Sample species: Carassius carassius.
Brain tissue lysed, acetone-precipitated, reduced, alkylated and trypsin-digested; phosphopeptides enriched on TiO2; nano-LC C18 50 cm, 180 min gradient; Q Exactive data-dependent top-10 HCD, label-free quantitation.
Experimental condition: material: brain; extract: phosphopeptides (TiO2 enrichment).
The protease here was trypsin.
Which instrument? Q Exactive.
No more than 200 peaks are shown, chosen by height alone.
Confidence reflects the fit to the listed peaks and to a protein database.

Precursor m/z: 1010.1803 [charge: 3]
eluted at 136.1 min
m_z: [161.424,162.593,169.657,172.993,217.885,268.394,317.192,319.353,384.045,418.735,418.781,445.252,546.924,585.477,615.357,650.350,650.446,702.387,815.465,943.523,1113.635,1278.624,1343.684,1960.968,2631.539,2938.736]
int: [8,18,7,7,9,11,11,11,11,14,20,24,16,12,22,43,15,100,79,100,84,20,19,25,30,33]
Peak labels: 317.192 (y3) | 445.252 (y4) | 615.357 (y6) | 702.387 (y7) | 815.465 (y8) | 943.523 (y9) | 1113.635 (y11)
Proposed sequence: TQNTSLEAIVQNATSDNQGIQLSAVQAAR, 90%
Molecular formula: C124H210N40O48
Calculated mass: 3027.5221 Da
Precursor error: -1.0 ppm
Matched intensity: 56%
Order not fixed by the main ion series: T1-Q18, G19-I20, A24-V25, A27-R29